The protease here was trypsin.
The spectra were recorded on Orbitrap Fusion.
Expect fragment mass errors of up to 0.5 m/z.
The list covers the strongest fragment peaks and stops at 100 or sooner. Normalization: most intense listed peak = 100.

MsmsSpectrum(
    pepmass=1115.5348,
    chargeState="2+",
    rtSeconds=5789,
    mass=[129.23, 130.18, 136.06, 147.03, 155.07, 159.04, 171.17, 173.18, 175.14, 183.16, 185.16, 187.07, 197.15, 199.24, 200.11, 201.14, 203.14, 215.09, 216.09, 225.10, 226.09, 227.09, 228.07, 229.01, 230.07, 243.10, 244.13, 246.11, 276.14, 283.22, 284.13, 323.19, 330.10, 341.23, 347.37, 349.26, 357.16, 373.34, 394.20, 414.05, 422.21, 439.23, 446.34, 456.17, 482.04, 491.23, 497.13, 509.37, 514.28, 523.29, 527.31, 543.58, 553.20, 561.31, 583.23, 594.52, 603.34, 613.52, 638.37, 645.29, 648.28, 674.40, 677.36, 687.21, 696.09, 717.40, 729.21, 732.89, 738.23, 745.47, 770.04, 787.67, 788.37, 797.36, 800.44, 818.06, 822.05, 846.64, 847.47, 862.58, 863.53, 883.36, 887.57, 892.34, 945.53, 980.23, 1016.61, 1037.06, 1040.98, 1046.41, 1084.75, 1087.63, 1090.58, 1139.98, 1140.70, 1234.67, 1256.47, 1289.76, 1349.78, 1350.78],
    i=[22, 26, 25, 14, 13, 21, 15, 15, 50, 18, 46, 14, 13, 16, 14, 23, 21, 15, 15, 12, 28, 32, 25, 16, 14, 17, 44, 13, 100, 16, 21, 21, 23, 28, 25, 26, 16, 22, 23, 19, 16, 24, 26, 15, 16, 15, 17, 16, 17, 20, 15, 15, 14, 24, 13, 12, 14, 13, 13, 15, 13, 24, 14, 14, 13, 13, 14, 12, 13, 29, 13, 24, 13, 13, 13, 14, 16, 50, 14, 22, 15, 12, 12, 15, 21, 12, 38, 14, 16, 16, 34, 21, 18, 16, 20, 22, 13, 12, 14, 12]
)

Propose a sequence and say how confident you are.
1. NEEGPEPQDFAAVTALAVDTR [99%]

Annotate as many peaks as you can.
175.14 y1; 226.09 b2-H2O; 227.09 b2-NH3; 244.13 b2; 276.14 y2; 527.31 b5; 561.31 y5; 638.37 b6-H2O; 674.40 y6; 745.47 y7; 846.64 y8; 847.47 y8 isotope; 945.53 y9; 1016.61 y10; 1087.63 y11; 1234.67 y12; 1349.78 y13; 1350.78 y13 isotope

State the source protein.
Topoisomerase subunit TopoN (topoN, A0QPN2), residues 360 to 380.

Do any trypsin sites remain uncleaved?
None present.

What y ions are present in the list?
y1, y2, y5, y6, y7, y8, y9, y10, y11, y12 and y13.